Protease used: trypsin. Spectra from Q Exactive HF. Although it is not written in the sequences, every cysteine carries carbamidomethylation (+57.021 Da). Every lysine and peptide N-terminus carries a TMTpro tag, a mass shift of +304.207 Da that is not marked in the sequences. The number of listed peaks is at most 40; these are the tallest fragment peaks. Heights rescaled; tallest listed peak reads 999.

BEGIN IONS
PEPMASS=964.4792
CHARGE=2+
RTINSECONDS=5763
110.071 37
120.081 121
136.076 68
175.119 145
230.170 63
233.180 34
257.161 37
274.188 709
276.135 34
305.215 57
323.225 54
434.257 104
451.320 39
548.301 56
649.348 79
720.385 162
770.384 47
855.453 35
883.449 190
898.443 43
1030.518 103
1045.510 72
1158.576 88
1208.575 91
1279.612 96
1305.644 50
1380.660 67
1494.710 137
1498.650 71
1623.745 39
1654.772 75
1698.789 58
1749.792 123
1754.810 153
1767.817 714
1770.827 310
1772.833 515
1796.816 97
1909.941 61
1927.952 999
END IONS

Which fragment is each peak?
120.081 (imm. F), 136.076 (imm. Y), 175.119 (y1+), 257.161 (y2-NH3+), 274.188 (y2+), 276.135 (internal FQ), 305.215 (tag ion), 434.257 (b1+), 548.301 (b2+), 649.348 (b3+), 720.385 (b4+), 770.384 (y6+), 855.453 (a5+), 883.449 (b5+), 898.443 (y7+), 1030.518 (b6+), 1045.510 (y8+), 1158.576 (b7+), 1208.575 (y9+), 1279.612 (y10+), 1305.644 (b8+), 1380.660 (y11+), 1494.710 (y12+), 1654.772 (b11+), 1927.952 (parent+)

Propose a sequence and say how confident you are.
ENTAYFQFFSDVR, almost certain, 99%